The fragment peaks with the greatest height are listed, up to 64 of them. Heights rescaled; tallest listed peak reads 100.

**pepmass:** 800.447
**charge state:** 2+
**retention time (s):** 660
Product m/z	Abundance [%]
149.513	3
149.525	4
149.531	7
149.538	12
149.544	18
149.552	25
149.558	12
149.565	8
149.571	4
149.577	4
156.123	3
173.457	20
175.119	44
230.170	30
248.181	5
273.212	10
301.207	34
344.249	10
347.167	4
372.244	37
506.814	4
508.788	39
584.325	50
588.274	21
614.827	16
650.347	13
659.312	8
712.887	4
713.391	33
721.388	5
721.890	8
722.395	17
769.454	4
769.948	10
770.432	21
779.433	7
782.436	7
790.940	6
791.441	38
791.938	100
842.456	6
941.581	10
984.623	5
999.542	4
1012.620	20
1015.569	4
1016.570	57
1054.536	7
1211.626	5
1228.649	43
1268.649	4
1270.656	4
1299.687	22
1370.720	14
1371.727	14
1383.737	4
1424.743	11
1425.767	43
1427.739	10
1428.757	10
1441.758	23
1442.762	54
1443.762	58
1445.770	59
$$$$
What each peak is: 175.119 is y1 +R, 347.167 is y3 +GD, 588.274 is y6 +PGS, 659.312 is y7 +A, 1016.570 is y8 +K[TMT6plex], 508.788 is y8^2, 1228.649 is y10 +PD, 614.827 is y10^2, 1299.687 is y11 +A, 650.347 is y11^2, 301.207 is b1 +[TMT6plex]-A, 372.244 is b2 +A, 584.325 is b4 +PD, 941.581 is b5 +K[TMT6plex], 1012.620 is b6 +A, 506.814 is b6^2, 1425.767 is b11, 713.391 is b11^2, 999.542 is y8-17, 1211.626 is y10-17, 273.212 is a1, 344.249 is a2, 984.623 is a6, 791.441 is p-18^2, 791.938 is p-17^2, 230.170 is tag ion
Putative peptide: [TMT6plex]-AAPDK[TMT6plex]APGSGDR, very high, 99%
Modifications: a TMT 6/10/11-plex tag on the N-terminus and a TMT 6/10/11-plex tag on K5
Chemical formula: C62[13C]8H116N18[15N]2O22
Calculated monoisotopic mass: 1598.8782 Da
Matched intensity: 59%
Cleavages seen: 7 of 11
Protein: A-kinase anchor protein 3 (AKAP3, O75969)
Protein's organism: Homo sapiens
Neutral mass: 1598.879 Da
Peptide ends: one end was not made by the enzyme
Residues whose order the peaks leave open: P3-D4, P7-S9, G10-D11

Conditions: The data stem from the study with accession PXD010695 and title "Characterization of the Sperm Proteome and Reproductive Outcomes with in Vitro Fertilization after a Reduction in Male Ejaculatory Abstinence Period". Origin (species): Homo sapiens. Recorded for this sample: material: sperm from semen; clinical group: normal. Digested with trypsin. Spectra were acquired by HCD fragmentation; the instrument was Orbitrap Fusion.